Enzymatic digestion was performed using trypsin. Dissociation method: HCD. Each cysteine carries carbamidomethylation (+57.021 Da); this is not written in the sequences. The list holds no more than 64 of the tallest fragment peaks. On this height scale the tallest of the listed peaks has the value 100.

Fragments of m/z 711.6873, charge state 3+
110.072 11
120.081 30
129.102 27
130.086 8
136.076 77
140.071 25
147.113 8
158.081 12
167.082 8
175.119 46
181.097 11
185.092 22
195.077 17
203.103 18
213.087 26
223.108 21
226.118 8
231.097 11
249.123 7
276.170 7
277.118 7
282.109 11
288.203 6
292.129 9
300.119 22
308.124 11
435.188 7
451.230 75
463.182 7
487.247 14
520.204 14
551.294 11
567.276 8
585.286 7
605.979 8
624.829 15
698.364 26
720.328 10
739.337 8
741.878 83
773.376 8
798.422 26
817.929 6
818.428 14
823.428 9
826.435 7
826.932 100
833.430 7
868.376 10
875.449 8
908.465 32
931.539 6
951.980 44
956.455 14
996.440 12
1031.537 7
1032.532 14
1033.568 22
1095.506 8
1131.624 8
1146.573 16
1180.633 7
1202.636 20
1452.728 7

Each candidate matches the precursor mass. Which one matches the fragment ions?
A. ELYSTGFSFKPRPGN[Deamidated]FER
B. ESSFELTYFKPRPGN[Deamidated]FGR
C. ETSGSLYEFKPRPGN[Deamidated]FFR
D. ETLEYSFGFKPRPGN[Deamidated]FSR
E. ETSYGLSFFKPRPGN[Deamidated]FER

E, that is, ETSYGLSFFKPRPGN[Deamidated]FER. Number of matched b and y ions: 8 for A, 2 for B, 5 for C, 3 for D and 14 for E.

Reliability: confident
Matched peaks: 826.932 y14^2+, 741.878 y12^2+, 136.076 immonium Y, 451.230 y3, 175.119 y1, 951.980 y16^2+, 908.465 y15^2+, 120.081 immonium F, 213.087 b2-H2O, 798.422 y13^2+, 698.364 y11^2+, 300.119 b3-H2O, 203.103 a2, 624.829 y10^2+, 956.455 y8-NH3, 520.204 b5-H2O, 487.247 y8^2+, 231.097 b2, 551.294 y9^2+, 308.124 internal-SYG, 720.328 y6, 226.118 y3^2+, 605.979 y15^3+, 277.118 internal-FE, 276.170 internal-FK, 249.123 internal-FE-CO, 463.182 b4-H2O, 817.929 y14-H2O^2+